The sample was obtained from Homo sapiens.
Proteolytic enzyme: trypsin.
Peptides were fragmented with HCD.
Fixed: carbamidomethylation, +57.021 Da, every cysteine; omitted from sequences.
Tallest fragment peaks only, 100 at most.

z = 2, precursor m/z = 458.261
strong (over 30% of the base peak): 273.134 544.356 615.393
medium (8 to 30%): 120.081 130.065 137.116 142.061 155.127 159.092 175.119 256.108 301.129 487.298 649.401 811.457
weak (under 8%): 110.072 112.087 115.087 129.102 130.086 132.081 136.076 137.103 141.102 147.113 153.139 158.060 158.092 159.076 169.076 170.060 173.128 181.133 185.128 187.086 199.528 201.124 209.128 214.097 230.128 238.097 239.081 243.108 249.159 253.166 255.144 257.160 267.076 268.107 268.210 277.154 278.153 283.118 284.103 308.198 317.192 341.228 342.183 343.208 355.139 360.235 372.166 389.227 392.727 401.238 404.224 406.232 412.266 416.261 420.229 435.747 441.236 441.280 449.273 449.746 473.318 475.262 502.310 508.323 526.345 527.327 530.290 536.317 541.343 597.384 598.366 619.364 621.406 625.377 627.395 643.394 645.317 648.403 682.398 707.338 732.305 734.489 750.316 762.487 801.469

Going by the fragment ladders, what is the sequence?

For the precursor at m/z 458.261 in charge state 2+, the neutral mass is 914.507 Da.

y ladder from the C-terminus, baseline water + proton = 19.018:
y1 147.113: +128.095 = K
y3 360.235: +213.122 = a gap, perhaps G + R, or N + V
y4 473.318: +113.083 = L/I
y5 544.356: +71.038 = A
y6 615.393: +71.037 = A
y7 801.469: +186.076 = W
From the end of the y ladder to the whole peptide (MH+): 114.05 = N

Starting from a proton (1.007), the b series reads from the N-terminus:
b2 301.129: +300.122 = a gap, perhaps H + Y, or N + W
b3 372.166: +71.037 = A

Reading, N- to C-terminus: NWAAL(213.122 Da)K (unresolved stretches are given as masses). Any L could be I.

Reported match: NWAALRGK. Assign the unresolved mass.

The gap of 213.122 is RG, calculated 213.123.
Whole peptide: calculated 914.509 Da, measured 914.507.

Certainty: high
Peak identities:
  615.393 y6
  273.134 a2
  544.356 y5
  159.092 immonium W
  301.129 b2
  284.103 b2-NH3
  473.318 y4
  598.366 y6-NH3
  372.166 b3
  129.102 y1-H2O
  801.469 y7
  147.113 y1
  412.266 AALR internal
  185.128 AL internal
  283.118 b2-H2O
  392.727 y7-NH3++
  449.746 precursor-NH3++
  401.238 y7++
  360.235 y3
  130.086 y1-NH3
  527.327 y5-NH3
  355.139 b3-NH3
  112.087 immonium R-NH3
  308.198 y6++
  343.208 y3-NH3
  341.228 ALR internal